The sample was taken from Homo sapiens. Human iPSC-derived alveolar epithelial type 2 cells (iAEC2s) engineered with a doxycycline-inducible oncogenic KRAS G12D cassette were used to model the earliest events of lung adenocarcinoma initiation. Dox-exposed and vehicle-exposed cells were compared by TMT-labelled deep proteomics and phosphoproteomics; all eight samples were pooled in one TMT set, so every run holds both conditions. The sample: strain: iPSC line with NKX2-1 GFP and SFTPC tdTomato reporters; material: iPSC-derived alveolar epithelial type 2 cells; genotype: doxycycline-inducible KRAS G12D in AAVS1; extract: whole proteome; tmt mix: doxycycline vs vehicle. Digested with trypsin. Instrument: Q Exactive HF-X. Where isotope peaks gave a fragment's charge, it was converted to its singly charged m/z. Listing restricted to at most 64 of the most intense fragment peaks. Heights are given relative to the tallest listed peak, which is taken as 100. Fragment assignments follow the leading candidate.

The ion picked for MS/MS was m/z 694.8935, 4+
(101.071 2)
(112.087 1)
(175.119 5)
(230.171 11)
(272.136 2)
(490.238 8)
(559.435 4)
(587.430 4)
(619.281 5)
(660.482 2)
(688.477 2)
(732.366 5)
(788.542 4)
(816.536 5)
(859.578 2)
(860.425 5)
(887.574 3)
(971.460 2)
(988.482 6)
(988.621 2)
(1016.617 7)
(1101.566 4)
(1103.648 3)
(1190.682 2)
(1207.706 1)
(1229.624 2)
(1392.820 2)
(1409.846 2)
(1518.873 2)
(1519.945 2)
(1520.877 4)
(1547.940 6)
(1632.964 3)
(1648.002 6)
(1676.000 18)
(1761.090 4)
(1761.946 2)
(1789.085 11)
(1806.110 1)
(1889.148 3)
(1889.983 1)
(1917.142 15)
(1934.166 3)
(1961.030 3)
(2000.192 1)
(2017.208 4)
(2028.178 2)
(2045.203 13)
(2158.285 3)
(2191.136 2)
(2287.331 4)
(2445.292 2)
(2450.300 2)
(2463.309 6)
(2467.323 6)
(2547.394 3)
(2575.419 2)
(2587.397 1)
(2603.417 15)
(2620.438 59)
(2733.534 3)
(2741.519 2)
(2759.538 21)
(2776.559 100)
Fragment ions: 101.071 immonium Q; 112.087 immonium R-NH3; 175.119 y1; 230.171 intact tag; 272.136 y2-NH3; 490.238 y4; 559.435 a1; 587.430 b1; 619.281 y5; 660.482 a2; 688.477 b2; 732.366 y6; 788.542 a3; 816.536 b3; 859.578 a4; 860.425 y7; 887.574 b4; 971.460 y8-NH3; 988.482 y8; 988.621 a5; 1016.617 b5; 1101.566 y9; 1103.648 b6; 1190.682 b7; 1229.624 y10; 1519.945 a8; 1547.940 b8; 1648.002 a9; 1676.000 b9; 1761.090 a10; 1789.085 b10; 1889.148 a11; 1889.983 y14; 1917.142 b11; 1961.030 y15; 2017.208 a12; 2028.178 b12-NH3; 2045.203 b12; 2158.285 b13; 2287.331 b14; 2776.559 precursor
Assignment: [TMT6plex]-K[TMT6plex]TQAESSK[TMT6plex]QIQQLESNNR (99%)
PTMs: a TMT 6/10/11-plex tag on the N-terminus, a TMT 6/10/11-plex tag on K1 and a TMT 6/10/11-plex tag on K8
Elemental formula: C108[13C]12H205N32[15N]3O39
Mass error: +0.1 ppm
Explained intensity: 67%
Bonds covered: 15 of 17
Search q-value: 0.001
Species: Homo sapiens
Precursor neutral mass: 2775.545 Da